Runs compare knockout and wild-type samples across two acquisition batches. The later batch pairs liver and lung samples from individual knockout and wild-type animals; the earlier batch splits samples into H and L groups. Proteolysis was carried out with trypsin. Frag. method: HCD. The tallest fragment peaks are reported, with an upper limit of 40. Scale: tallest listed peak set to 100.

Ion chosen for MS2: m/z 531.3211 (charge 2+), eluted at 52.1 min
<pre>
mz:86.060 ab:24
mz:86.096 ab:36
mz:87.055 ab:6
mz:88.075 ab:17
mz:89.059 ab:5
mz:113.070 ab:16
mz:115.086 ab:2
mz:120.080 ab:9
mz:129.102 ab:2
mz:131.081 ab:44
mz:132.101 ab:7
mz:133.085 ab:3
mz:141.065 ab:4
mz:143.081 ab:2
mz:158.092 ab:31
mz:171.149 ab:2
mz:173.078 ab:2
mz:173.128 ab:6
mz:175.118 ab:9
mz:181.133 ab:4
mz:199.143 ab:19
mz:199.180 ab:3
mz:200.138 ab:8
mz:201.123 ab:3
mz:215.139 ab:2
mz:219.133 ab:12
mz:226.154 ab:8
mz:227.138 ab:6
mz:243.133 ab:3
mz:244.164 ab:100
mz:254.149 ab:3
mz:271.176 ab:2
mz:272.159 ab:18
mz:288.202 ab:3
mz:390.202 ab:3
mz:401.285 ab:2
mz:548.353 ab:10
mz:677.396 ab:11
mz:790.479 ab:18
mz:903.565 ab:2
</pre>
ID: (+57.02)-TLIEFLLR (strong)
Formula: C50H84N12O13
Theoretical neutral mass: 1060.6281 Da
Precursor error: -0.4 ppm
Cleavages seen: 7 of 7
Observed mass: 1060.628 Da
Explained peaks: 86.096 (imm L/I), 120.080 (imm F), 131.081 (a(1)), 158.092 (y(1)-NH3), 175.118 (y(1)), 215.139 (internal IE-CO), 243.133 (internal IE), 244.164 (a(2)), 254.149 (b(2)-H2O), 271.176 (y(2)-NH3), 272.159 (b(2)), 288.202 (y(2)), 390.202 (internal IEF), 401.285 (y(3)), 548.353 (y(4)), 677.396 (y(5)), 790.479 (y(6)), 903.565 (y(7))